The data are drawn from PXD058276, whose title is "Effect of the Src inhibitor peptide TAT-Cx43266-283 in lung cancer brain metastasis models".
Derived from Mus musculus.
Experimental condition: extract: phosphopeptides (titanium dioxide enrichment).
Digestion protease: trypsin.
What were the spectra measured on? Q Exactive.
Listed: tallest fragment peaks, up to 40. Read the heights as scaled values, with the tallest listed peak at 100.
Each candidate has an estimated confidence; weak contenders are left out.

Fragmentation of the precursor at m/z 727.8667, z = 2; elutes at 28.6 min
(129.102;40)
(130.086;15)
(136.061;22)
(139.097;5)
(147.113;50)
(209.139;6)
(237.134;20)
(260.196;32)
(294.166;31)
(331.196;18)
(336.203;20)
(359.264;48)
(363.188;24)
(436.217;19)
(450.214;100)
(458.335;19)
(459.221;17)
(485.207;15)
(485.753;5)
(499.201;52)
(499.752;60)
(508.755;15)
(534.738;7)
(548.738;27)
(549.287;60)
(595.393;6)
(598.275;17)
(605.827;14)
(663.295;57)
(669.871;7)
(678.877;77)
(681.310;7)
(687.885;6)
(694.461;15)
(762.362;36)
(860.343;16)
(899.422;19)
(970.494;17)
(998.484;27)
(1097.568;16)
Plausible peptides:
  RHS[+79.9663]GQDVHVVLK (99%)
Modifications: phosphorylation on S3
Monoisotopic mass: 1453.7191 Da
Precursor error: -0.2 ppm
Share of listed intensity explained: 85%
Cleavages seen: 7 of 11
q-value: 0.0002
Taxon: Mus musculus
Precursor neutral mass: 1453.719 Da
Order not fixed by the main ion series: R1-H2, S3-D6
Marked peaks: 450.21 = b8-H3PO4++, 678.88 = p-H3PO4++, 549.29 = b10-H3PO4++, 499.75 = b9-H3PO4++, 663.30 = b6-H3PO4, 499.20 = b8++, 147.11 = y1, 359.26 = y3, 129.10 = y1-H2O, 762.36 = b7-H3PO4, 260.20 = y2, 294.17 = b2, 998.48 = b9-H3PO4, 548.74 = b9++, 363.19 = b3-H3PO4, 336.20 = internal VHV, 237.13 = internal VH, 458.34 = y4, 899.42 = b8-H3PO4, 598.28 = b10++, 860.34 = b7, 1097.57 = b10-H3PO4, 130.09 = y1-NH3, 694.46 = y6, 605.83 = b11-H3PO4++, 209.14 = internal VH-CO, 595.39 = y5